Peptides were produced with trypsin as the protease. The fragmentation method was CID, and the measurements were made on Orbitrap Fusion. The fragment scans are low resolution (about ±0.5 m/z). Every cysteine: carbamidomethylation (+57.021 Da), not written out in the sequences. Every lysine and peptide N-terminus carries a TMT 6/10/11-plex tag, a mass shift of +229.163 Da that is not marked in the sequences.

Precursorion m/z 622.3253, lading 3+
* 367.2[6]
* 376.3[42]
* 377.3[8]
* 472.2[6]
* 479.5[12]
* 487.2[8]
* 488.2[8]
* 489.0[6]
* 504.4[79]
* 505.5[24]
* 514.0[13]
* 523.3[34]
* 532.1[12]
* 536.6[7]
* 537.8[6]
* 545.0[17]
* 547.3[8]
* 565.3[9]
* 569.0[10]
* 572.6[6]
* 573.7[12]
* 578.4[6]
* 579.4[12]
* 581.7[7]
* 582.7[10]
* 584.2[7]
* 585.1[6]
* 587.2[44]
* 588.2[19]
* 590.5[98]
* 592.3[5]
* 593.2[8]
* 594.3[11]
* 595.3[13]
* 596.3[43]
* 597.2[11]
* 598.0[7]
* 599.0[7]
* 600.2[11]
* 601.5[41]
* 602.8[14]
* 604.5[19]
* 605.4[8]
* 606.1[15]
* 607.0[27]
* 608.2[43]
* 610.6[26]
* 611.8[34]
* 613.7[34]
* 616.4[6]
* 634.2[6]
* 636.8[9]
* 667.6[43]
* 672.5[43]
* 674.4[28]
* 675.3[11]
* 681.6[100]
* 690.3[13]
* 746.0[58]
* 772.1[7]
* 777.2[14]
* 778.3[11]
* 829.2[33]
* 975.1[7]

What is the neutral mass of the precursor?
Taking the proton mass 1.00728 off the m/z and then multiplying by 3 gives 1863.954 Da.

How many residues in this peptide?
Number of residues: 12.

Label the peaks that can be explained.
b1 367.2, y1 376.3, y1 iso1 377.3, y2-NH3 or y7-H2O(2+) 487.2, y2 504.4, y2 iso1 505.5, b7(2+) 532.1, y8(2+) 545.0, b8(2+) 596.3, b10-H2O(2+) 672.5, y4 674.4, y4 iso1 675.3, b10(2+) 681.6, b4 777.2

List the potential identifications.
HYSCPTSEGIQK
Assignment confidence: very high, 99%
Alternatives: none found

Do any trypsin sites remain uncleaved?
Missed cleavages: none.